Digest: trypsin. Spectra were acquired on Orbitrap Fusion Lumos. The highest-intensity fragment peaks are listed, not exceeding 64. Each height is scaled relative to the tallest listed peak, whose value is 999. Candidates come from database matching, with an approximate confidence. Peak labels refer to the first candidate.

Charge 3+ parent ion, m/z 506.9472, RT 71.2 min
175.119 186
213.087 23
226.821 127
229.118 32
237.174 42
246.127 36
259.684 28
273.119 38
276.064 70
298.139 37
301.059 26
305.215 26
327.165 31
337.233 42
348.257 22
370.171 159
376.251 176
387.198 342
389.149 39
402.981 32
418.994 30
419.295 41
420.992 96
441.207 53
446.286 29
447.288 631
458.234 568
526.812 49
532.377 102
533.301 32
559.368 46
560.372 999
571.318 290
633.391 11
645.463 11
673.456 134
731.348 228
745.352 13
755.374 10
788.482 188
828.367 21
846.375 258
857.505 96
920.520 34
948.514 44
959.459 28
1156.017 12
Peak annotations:
y1: 175.119
y3: 387.198
y4: 458.234
y5: 571.318
y6: 731.348
y7: 846.375
y8: 959.459
b1: 376.251
b2: 447.288
b3: 560.372
b4: 673.456
b5: 788.482
b6: 948.514
y2-NH3: 273.119
y3-NH3: 370.171
y4-NH3: 441.207
y7-H2O: 828.367
a1: 348.257
a2: 419.295
a3: 532.377
a4: 645.463
a6: 920.520
PD internal: 213.087
ID internal: 229.118
DC(+57.02) internal: 276.064
IDC(+57.02) internal: 389.149
tag ion: 305.215
Rank 1: (+304.21)-AALIDC(+57.02)LAPDR
Reliability: 99%
Mods: a TMTpro tag on the N-terminus and carbamidomethylation on C6
Chemical formula: C59[13C]7H112N16[15N]2O20S
Error: +0.1 ppm
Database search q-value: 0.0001
Neutral mass: 1517.820 Da
Order taken from the database: P9-D10